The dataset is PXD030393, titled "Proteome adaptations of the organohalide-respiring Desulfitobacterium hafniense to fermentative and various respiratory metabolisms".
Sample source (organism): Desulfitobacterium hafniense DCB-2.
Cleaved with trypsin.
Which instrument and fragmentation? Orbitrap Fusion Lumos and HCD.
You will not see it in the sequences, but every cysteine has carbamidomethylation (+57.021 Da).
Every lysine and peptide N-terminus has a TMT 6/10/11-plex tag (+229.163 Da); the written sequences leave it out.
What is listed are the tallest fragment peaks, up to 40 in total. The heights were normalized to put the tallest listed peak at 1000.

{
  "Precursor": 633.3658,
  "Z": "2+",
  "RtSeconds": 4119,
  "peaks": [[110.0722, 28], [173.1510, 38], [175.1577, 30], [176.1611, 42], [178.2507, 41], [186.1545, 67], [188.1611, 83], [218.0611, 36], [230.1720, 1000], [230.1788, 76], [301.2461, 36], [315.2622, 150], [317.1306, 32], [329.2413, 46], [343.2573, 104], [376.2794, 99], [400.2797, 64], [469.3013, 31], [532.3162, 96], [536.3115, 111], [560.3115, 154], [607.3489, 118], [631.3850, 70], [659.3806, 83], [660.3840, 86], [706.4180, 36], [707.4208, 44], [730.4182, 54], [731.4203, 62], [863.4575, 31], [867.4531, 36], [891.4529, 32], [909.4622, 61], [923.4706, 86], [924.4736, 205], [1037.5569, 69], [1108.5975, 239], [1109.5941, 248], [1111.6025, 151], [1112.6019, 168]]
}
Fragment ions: 376.28 [y1 +K], 536.31 [y2 +C], 607.35 [y3 +A], 706.42 [y4 +V], 923.47 [y6 +GC], 343.26 [b1 +I], 400.28 [b2 +G], 560.31 [b3 +C], 659.38 [b4 +V], 730.42 [b5 +A], 315.26 [a1], 532.32 [a3], 631.39 [a4], 317.13 [internal GCV], 230.17 [whole tag]
Assignment: IGCVACK
Confidence: very high
Modified residues: only the fixed ones; Cleavages seen: 6 of 6; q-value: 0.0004; Taxon: Desulfitobacterium hafniense; Stretches of unproven order: none